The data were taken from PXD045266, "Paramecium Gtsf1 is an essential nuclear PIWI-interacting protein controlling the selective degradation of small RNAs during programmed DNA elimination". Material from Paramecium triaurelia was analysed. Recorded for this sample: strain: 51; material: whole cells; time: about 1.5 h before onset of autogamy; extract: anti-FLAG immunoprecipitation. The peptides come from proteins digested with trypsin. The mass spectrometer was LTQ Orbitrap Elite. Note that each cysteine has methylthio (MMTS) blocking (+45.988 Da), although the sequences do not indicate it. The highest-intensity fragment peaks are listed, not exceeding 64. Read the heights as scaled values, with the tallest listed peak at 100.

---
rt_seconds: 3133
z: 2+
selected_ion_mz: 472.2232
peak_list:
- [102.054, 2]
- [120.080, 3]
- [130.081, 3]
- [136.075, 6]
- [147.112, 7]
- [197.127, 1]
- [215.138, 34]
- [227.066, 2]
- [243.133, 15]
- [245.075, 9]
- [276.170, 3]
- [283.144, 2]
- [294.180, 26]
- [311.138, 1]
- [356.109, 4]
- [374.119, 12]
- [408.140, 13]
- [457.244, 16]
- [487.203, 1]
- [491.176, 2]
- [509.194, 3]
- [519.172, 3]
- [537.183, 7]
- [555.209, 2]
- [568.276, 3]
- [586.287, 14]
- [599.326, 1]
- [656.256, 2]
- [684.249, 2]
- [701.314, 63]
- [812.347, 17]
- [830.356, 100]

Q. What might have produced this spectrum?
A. IEDEYFK [secure, 99%]

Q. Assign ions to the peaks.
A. 102.054 [immonium E], 120.080 [immonium F], 136.075 [immonium Y], 147.112 [y1], 215.138 [a2], 227.066 [int(ED-18)], 243.133 [b2], 245.075 [int(ED)], 276.170 [y2-18], 283.144 [int(YF-28)], 294.180 [y2], 311.138 [int(YF)], 356.109 [int(EDE-18)], 374.119 [int(EDE)], 408.140 [int(DEY)], 457.244 [y3], 487.203 [b4], 537.183 [int(EDEY)], 555.209 [int(DEYF)], 568.276 [y4-18], 586.287 [y4], 701.314 [y5], 812.347 [y6-18], 830.356 [y6]

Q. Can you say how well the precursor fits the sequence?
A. Computed m/z 472.2240, giving -1.7 ppm error.

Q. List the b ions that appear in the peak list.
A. b2 and b4.

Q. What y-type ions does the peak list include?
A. y1, y2, y3, y4, y5 and y6.